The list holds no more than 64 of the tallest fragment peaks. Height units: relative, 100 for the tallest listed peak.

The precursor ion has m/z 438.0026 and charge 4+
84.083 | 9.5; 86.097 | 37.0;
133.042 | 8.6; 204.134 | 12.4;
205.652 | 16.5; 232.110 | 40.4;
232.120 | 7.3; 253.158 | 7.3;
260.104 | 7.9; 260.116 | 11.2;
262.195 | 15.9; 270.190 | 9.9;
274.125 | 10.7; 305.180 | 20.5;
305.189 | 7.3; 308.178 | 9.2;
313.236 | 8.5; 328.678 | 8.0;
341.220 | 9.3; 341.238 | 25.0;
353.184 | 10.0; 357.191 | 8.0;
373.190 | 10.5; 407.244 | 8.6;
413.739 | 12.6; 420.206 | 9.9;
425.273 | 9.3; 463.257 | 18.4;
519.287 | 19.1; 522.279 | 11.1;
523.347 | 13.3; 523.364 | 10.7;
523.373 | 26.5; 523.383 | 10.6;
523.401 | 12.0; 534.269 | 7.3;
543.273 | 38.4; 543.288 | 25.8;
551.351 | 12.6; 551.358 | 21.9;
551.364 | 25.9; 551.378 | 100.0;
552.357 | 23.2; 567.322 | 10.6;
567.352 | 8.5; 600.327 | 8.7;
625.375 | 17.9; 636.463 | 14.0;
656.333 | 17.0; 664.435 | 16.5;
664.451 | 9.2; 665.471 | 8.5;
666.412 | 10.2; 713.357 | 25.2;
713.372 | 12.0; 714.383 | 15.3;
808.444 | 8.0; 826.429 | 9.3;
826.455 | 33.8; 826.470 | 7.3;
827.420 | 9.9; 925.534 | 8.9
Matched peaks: 543.273 is y10^2+, 86.097 is immonium L/I, 523.373 is a5, 551.364 is b5, 713.357 is y7, 305.180 is y3, 519.287 is y5, 463.257 is y9^2+, 656.333 is y6, 714.383 is b13-17^2+, 204.134 is y2, 373.190 is internal IC(cam)V, 270.190 is b2, 420.206 is y4, 826.429 is y8, 664.451 is b6, 133.042 is immonium C(cam), 313.236 is a3, 328.678 is y6^2+, 808.444 is y8-18, 534.269 is y10-18^2+
What it could be:
* LRAPIIC(cam)VLGHVDTGK	confident
Chemical formula: C77H133N23O21S
Precursor mass error: +2.6 ppm
Matched intensity: 35%
Cleavages seen: 11 of 15
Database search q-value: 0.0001
Observed mass: 1747.981 Da
Stretches of unproven order: L1-R2, A3-I5, G15-K16

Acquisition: The sample analysed here came from Homo sapiens. Deep one-shot shotgun proteome profiling of an adult human dermal fibroblast cell line using a two-meter monolithic silica C18 capillary column without prefractionation. Triplicate measurements were merged to build a customised protein database for a project on iPS cells. The proteins had been digested by trypsin. Instrument | TripleTOF 5600.